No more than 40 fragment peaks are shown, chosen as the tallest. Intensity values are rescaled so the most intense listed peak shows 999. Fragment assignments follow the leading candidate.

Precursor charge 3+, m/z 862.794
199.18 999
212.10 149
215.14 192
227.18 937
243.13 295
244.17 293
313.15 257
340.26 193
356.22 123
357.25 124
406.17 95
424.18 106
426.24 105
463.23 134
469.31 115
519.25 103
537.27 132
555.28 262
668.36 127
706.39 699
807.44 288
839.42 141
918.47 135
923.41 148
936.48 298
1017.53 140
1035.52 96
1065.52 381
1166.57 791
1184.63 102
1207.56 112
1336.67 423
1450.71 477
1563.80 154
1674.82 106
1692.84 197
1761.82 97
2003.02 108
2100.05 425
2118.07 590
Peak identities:
a2	199.18
internal PN	212.10
internal TL	215.14
b2	227.18
internal IE	243.13
y2	244.17
internal PNT	313.15
b3	340.26
internal IIE	356.22
y3	357.25
internal PNTL	426.24
internal PHDL	463.23
b4	469.31
internal PNTLE	555.28
internal PNTLEL	668.36
y6	706.39
y7	807.44
y8-H2O	918.47
y8	936.48
y9	1065.52
y10	1166.57
y12	1336.67
y13	1450.71
y14	1563.80
y15-H2O	1674.82
y15	1692.84
y18-H2O	2003.02
y19-H2O	2100.05
y19	2118.07
Proposed sequence: LIIEPNTLELNGLTEETPHDLPK (confident, 99%)
Mods: none
Elemental formula: C115H188N28O39
Theoretical neutral mass: 2585.3588 Da
Source protein: Protein STE12 (STE12, P13574)
Location: 273-295
Neutral mass: 2585.360 Da

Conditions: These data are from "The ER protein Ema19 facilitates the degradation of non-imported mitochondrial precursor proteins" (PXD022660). Organisms in this study: Chlamydomonas reinhardtii and Saccharomyces cerevisiae. Experimental condition: material: cell lysate; medium: full medium with 2% glucose; extract: GFP-Trap co-immunoprecipitation, on-bead tryptic digest. Cleavage enzyme: trypsin. The measurements were made on Q Exactive HF. Fragments with a clear isotope pattern were recalculated as singly charged ions.